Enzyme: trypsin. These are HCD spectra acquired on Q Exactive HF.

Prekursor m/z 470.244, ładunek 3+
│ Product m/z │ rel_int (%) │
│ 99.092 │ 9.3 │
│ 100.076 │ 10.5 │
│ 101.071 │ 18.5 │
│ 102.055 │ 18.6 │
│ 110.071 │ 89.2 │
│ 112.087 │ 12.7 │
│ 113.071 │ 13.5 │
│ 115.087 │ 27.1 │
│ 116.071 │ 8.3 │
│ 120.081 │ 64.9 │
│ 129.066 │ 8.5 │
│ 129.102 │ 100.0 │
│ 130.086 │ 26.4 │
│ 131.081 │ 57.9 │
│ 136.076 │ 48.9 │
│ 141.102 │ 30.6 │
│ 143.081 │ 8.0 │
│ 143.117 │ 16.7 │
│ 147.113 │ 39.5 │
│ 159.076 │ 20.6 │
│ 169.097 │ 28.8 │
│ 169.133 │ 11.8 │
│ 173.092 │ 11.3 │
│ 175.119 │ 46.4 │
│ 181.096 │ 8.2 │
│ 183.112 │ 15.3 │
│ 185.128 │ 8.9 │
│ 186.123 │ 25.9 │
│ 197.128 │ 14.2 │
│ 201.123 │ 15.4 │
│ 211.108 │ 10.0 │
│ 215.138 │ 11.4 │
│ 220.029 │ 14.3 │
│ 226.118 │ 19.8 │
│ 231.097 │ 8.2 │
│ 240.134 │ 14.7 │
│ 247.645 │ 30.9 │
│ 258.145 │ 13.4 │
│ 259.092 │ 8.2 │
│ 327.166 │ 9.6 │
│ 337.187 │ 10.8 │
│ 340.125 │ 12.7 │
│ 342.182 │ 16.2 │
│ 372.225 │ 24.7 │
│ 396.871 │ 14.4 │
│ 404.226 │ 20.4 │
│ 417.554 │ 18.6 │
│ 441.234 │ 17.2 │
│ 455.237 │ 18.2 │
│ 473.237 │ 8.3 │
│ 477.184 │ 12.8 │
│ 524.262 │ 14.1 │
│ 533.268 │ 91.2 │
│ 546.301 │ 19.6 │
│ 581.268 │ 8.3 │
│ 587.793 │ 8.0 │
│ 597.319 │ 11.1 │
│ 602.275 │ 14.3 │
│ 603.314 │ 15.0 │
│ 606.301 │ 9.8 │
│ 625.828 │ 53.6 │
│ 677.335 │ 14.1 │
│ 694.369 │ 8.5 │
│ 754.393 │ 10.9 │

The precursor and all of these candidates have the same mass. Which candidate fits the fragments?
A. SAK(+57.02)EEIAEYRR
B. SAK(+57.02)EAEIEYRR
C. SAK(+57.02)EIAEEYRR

Option A: SAK(+57.02)EEIAEYRR.

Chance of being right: 85%
Explained peaks:
533.268,y8(2+)
131.081,a2
625.828,y9(2+)
136.076,imm(Y)
175.119,y1
247.645,y3(2+)
159.076,b2
404.226,y6(2+)
417.554,y9(3+)
102.055,imm(E)
441.234,y10(3+)
602.275,b5
677.335,y5-17
524.262,y8-18(2+)
112.087,imm(R-17)
606.301,y4-17
327.166,b3-17
694.369,y5
473.237,b4